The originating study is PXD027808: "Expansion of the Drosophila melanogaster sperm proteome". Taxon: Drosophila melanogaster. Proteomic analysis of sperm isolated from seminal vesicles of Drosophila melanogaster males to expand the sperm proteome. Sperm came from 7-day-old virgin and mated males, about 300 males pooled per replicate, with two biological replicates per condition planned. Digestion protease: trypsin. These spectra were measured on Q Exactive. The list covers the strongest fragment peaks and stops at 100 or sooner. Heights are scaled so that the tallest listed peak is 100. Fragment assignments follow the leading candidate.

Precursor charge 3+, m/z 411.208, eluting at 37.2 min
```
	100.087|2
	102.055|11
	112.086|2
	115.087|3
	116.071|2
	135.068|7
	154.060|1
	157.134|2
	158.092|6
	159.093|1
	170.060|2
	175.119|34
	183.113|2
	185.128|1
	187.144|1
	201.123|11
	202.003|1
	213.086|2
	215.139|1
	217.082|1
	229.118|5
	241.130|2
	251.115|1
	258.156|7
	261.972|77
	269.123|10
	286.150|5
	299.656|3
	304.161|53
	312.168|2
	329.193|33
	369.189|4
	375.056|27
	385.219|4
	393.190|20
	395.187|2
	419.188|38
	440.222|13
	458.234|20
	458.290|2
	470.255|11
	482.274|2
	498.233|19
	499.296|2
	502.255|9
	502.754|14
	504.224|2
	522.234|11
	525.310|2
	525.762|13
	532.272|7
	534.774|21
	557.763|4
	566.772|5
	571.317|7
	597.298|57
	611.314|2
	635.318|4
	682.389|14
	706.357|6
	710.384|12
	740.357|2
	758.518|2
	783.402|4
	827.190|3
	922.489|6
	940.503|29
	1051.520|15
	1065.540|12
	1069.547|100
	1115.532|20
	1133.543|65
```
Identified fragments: 175.119 is y1 +R, 393.190 is y3 +AM(ox), 522.234 is y4 +E, 635.318 is y5 +L, 502.255 is y8++ +RPD, 566.772 is y9++ +E, 229.118 is b2 +VE, 385.219 is b3 +R, 482.274 is b4 +P, 597.298 is b5 +D, 710.384 is b6 +L, 158.092 is y1-NH3, 258.156 is y2-CH4SO, 329.193 is y3-CH4SO, 458.234 is y4-CH4SO, 504.224 is y4-H2O, 571.317 is y5-CH4SO, 783.402 is y7-CH4SO, 470.255 is y8-CH4SO++, 534.774 is y9-CH4SO++, 557.763 is y9-H2O++, 201.123 is a2, 682.389 is a6, 369.189 is int(RPD), 498.233 is int(ERPD), 102.055 is imm. E, 112.086 is imm. R-NH3
Suggested sequence: VERPDLEAM(ox)R [very strong]
PTMs: oxidation on M9
Chemical formula: C50H86N16O18S
Bond coverage: 8 of 9
Protein's organism: Drosophila melanogaster
Neutral mass: 1230.602 Da